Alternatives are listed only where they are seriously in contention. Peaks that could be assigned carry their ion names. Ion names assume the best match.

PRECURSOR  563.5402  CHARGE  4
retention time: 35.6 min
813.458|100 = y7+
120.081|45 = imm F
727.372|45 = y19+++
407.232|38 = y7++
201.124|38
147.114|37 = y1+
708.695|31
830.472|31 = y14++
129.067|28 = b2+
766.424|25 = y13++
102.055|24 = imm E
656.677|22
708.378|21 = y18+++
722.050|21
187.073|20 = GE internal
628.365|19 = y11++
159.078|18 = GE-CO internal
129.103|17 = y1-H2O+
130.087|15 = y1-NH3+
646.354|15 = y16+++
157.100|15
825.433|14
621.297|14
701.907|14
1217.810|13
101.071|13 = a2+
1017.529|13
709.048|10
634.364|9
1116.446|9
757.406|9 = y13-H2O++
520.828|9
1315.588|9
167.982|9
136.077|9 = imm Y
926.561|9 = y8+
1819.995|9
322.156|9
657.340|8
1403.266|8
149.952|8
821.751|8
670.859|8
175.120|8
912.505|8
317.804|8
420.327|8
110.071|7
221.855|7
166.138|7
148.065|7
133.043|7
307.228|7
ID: AGGENYKEFSELLPN(deam)RQGLK [low] or AGGENYKEFSELLPNRQ(deam)GLK [low]
Species: Homo sapiens
Measured neutral mass: 2250.132 Da

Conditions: The sample material stems from Homo sapiens. The proteins were cleaved with trypsin. Ion dissociation was performed by HCD.